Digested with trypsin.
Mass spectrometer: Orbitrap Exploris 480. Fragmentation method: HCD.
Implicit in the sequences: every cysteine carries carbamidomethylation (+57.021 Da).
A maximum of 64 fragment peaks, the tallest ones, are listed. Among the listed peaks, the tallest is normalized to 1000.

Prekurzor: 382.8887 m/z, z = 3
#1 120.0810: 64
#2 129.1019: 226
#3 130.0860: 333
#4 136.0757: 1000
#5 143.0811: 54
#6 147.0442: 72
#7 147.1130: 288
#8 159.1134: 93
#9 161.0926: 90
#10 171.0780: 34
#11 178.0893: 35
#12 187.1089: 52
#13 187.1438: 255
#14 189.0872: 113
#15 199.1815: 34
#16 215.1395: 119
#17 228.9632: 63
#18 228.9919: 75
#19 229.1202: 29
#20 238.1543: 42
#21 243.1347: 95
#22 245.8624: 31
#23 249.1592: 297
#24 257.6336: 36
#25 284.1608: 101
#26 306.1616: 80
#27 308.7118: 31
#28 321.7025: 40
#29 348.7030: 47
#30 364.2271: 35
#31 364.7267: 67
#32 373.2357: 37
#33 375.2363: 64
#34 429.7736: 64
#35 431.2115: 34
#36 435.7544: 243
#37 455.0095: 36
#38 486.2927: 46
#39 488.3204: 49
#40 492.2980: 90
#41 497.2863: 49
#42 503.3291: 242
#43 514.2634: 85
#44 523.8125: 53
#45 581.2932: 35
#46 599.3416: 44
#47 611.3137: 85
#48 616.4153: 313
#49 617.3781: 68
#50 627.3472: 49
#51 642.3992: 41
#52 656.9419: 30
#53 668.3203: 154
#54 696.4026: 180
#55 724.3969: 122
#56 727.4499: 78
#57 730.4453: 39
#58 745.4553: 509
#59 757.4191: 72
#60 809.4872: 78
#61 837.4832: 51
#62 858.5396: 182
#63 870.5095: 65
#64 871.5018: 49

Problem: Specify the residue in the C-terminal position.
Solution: Lysine, written K.

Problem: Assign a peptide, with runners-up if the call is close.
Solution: YILDREPIK, probability 0.99

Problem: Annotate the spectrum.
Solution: {"y1+": 147.1130, "y4+": 486.2927, "y5+": 642.3992, "y5++": 321.7025, "y6+": 757.4191, "y7+": 870.5095, "y7++": 435.7544, "y8++": 492.2980, "y1-H2O+": 129.1019, "y1-NH3+": 130.0860, "a2+": 249.1592, "internal LDRE": 514.2634, "immonium Y": 136.0757}